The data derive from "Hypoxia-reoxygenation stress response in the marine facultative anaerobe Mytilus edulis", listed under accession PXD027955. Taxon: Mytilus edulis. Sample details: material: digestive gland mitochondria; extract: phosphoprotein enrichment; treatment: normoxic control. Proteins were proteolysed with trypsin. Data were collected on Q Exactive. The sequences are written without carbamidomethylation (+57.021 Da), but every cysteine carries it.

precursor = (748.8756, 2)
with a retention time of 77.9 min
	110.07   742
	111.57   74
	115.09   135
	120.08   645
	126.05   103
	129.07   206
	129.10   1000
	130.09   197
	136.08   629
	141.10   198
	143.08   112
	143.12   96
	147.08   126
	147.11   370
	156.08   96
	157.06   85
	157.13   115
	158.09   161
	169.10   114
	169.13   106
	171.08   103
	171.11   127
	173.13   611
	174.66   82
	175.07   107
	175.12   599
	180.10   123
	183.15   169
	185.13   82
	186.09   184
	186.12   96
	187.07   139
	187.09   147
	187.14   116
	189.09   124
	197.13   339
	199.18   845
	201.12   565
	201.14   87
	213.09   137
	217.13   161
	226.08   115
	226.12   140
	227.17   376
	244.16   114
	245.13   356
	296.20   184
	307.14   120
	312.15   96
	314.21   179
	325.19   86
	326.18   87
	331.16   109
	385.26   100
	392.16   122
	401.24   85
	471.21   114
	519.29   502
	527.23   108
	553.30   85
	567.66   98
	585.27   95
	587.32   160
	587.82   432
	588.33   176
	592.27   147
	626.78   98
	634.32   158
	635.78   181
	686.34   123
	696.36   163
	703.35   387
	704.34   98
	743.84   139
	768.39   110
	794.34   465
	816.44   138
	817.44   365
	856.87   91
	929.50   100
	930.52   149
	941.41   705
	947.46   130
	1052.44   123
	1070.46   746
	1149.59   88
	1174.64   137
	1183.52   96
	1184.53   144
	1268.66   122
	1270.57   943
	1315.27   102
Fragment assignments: 120.08 -> imm. F; 158.09 -> y_1-NH3; 175.12 -> y_1; 199.18 -> a_2; 227.17 -> b_2; 296.20 -> b_3-H2O; 314.21 -> b_3; 331.16 -> internal DSK; 471.21 -> y_7++; 519.29 -> y_4; 592.27 -> y_9++; 626.78 -> y_10-H2O++; 634.32 -> y_5; 635.78 -> y_10++; 794.34 -> y_6; 941.41 -> y_7; 1052.44 -> y_8-H2O; 1070.46 -> y_8; 1183.52 -> y_9; 1270.57 -> y_10
Best match: LLSLEFCDSKER
Assignment confidence: confident
Not ruled out: none
Mods: only the fixed ones
Theoretical neutral mass: 1495.7341 Da
Cleavages seen: 8 of 11
Protein match: Small ribosomal subunit protein uS15m (MEDL_26192, A0A8S3S193)
Measured neutral mass: 1495.737 Da